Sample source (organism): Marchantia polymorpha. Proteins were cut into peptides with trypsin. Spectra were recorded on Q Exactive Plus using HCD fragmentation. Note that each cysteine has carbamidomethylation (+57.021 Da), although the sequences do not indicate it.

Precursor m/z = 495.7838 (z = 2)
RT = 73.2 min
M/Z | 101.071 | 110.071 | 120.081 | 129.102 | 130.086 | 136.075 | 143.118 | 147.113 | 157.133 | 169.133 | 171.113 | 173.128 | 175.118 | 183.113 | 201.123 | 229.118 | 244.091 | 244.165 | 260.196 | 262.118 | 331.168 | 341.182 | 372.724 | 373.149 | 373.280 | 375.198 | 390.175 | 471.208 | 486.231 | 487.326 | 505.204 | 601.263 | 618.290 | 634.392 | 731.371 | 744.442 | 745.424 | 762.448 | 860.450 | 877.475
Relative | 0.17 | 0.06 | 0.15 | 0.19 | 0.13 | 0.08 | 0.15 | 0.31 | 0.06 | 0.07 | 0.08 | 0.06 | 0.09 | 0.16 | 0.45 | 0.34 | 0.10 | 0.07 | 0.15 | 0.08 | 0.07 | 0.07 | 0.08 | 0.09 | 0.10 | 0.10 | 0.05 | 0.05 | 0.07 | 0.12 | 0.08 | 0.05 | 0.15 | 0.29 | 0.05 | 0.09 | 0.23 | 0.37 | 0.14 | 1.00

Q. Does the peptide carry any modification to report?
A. The answer is no.

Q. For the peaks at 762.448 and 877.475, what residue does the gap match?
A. Between the peaks lies a gap of 115.027, matching aspartate (D), for which the residue mass is 115.027.

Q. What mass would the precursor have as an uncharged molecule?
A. It comes to 989.553 Da, via (m/z − 1.00728) × 2.

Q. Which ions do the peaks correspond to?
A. 147.113: y1, 260.196: y2, 373.280: y3, 487.326: y4, 244.165: y4 2+, 634.392: y5, 762.448: y6, 877.475: y7, 229.118: b2, 618.290: b5, 731.371: b6, 129.102: y1-H2O, 130.086: y1-NH3, 745.424: y6-NH3, 860.450: y7-NH3, 486.231: b4-H2O, 601.263: b5-NH3, 201.123: a2, 244.091: internal DQ, 262.118: internal FN, 390.175: internal QFN, 505.204: internal DQFN, 101.071: immonium Q, 120.081: immonium F

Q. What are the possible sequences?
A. IDQFNLLK
Probability: 99%